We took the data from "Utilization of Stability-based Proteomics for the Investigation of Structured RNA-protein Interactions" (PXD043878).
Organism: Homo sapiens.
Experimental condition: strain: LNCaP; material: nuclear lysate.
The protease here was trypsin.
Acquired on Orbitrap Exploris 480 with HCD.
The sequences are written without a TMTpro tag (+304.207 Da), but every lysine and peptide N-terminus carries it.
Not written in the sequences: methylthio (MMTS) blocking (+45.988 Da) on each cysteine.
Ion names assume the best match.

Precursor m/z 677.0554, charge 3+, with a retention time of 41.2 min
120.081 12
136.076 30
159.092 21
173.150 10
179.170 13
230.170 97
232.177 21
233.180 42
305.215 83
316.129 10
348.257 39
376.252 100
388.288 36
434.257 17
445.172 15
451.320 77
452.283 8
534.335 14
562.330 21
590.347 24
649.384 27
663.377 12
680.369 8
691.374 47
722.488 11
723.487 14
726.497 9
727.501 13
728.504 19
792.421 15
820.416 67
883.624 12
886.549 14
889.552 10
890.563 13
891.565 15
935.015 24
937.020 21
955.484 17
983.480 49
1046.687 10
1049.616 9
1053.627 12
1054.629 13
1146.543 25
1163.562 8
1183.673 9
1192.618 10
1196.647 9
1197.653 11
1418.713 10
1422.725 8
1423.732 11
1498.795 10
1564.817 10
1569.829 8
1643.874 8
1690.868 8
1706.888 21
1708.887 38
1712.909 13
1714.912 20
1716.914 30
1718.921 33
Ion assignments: y1 at 451.320, y2 at 883.624, y3 at 1046.687, b1 at 376.252, b2 at 562.330, b3 at 691.374, b4 at 820.416, b5 at 983.480, b6 at 1146.543, a1 at 348.257, a2 at 534.335, a3 at 663.377, a4 at 792.421, a5 at 955.484, int. WEE at 445.172, Imm-Y at 136.076, Imm-W at 159.092, tag ion at 305.215
Proposed peptide: AWEEYYKK
Estimated probability: 0.99
Could also be: n/a
Modified residues: only the fixed ones | Calculated mass: 2028.1502 Da | Mass error: -2.9 ppm | Matched intensity: 45% | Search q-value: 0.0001 | Observed mass: 2028.144 Da